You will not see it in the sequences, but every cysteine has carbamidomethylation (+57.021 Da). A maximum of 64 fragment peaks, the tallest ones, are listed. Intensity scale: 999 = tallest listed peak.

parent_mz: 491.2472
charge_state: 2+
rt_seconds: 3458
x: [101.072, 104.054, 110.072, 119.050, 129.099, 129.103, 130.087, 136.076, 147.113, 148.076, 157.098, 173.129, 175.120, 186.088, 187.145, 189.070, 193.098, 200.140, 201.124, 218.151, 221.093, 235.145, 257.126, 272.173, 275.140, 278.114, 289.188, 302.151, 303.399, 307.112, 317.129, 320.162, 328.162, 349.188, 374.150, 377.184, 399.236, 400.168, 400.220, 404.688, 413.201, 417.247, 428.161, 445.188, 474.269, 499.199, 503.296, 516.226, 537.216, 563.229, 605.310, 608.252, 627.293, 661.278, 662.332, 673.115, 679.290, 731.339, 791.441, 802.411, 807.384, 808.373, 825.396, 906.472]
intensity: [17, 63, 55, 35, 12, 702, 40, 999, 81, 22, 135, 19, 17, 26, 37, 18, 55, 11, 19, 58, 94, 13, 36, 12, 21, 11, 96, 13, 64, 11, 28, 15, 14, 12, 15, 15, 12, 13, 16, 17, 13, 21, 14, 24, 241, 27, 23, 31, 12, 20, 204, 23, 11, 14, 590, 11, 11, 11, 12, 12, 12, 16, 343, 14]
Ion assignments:
136.08: Y immonium
129.10: a2
662.33: y7
825.40: y8
474.27: y5
605.31: y6
157.10: b2
289.19: y3
221.09: internal YG
147.11: y1
104.05: M immonium
218.15: y2
193.10: internal YG-CO
130.09: y1-NH3
257.13: internal GQA
317.13: internal MGQ
186.09: internal GQ
417.25: y4
201.12: y2-NH3
189.07: internal GM
404.69: y8-NH3^2+
101.07: Q immonium
400.22: y4-NH3
808.37: y8-NH3
377.18: b4
374.15: internal GMGQ
320.16: b3
328.16: internal GQAA
413.20: y8^2+
302.15: b3-H2O
399.24: y4-H2O
349.19: a4
200.14: y2-H2O
Best hit: GVYGMGQAAK (very high, 99%)
Mods: none | Chemical formula: C42H68N12O13S | Matched intensity: 87% | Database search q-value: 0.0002 | Neutral mass: 980.480 Da | Cleavage: one end was not made by the enzyme | Order not shown by the fragments: G1-V2

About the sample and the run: Sampled organism(s): Drosophila melanogaster. The proteins were cleaved with trypsin. Acquired with HCD fragmentation.